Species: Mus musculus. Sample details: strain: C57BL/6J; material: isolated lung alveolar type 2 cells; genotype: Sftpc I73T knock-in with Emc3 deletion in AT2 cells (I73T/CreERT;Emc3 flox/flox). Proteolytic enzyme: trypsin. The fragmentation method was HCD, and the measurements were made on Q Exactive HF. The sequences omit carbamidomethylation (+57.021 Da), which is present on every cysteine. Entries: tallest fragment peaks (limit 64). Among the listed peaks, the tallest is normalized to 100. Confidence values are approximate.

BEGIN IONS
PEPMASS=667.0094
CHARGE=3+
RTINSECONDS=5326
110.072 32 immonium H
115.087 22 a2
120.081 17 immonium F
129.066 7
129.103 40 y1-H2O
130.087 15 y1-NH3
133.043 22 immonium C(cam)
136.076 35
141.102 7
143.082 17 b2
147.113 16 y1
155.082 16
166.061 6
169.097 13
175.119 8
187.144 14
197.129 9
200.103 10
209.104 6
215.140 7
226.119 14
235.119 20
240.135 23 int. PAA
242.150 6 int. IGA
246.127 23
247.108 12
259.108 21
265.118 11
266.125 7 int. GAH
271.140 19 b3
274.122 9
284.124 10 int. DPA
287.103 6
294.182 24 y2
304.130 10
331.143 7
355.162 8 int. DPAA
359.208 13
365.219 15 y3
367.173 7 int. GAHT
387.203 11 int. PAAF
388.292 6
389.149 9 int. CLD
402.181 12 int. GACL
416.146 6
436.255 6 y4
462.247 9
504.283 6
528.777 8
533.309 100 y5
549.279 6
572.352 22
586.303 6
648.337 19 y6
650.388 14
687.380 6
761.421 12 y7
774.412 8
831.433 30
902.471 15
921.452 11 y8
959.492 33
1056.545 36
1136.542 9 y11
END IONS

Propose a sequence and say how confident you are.
AAQIGAHTLSGACLDPAAFK (confidence 99%)

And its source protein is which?
Electron transfer flavoprotein-ubiquinone oxidoreductase, mitochondrial (Etfdh, Q921G7), residues 105 to 124.

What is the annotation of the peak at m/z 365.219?
The ion observed at m/z 365.219 is y3. It represents the last 3 residues (AFK), charge 1+.

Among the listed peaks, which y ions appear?
y1, y2, y3, y4, y5, y6, y7, y8 and y11.

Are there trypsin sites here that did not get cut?
The peptide contains none.